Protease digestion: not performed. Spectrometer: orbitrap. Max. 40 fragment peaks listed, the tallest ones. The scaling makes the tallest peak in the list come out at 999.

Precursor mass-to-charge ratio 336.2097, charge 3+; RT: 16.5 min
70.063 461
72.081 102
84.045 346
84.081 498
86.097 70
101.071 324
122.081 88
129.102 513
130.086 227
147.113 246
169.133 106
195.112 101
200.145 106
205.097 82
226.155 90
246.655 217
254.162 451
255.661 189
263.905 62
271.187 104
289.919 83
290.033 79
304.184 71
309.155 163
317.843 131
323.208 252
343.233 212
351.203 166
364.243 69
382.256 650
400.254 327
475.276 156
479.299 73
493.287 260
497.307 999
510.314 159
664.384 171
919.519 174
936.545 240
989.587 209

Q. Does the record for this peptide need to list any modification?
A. No.

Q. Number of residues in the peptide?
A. The peptide is 9 residues long.

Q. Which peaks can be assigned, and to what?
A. 72.081 (Imm-V) | 84.045 (Imm-Q-17) | 84.081 (Imm-K-17) | 101.071 (Imm-Q) | 129.102 (y1-18) | 130.086 (y1-17) | 147.113 (y1) | 226.155 (int(PK)) | 246.655 (b4-18(2+)) | 254.162 (b2) | 255.661 (b4(2+)) | 304.184 (b5(2+)) | 343.233 (y3) | 351.203 (int(PGPV)) | 364.243 (b3-18) | 382.256 (b3) | 400.254 (y4) | 493.287 (b4-17) | 497.307 (y5) | 510.314 (b4) | 664.384 (b6)

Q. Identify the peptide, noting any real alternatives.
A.
- RPKQPGPVK (0.99)